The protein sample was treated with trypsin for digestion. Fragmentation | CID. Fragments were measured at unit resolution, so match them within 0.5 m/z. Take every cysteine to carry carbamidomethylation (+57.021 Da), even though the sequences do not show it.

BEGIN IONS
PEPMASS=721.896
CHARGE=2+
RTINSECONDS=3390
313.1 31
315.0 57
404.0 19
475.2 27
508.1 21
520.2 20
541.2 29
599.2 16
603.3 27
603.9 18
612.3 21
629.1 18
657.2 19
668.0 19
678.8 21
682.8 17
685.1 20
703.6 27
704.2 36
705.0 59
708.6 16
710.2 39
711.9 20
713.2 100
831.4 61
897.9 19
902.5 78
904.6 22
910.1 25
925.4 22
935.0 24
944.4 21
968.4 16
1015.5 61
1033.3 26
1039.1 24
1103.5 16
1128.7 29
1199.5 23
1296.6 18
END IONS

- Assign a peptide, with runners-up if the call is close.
  1. NEAILADLQTQVK (99%)

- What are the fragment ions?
  315.0	b3
475.2	y4
541.2	b5
603.3	y5
612.3	b6
710.2	b7-NH3
713.2	p-H2O(2+)
831.4	y7
902.5	y8
968.4	b9
1015.5	y9
1128.7	y10
1199.5	y11
1296.6	b12

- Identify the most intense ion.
  What appears at m/z 713.2 is p-H2O(2+), namely the whole peptide after loss of water.

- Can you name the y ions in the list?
  y4, y5, y7, y8, y9, y10 and y11.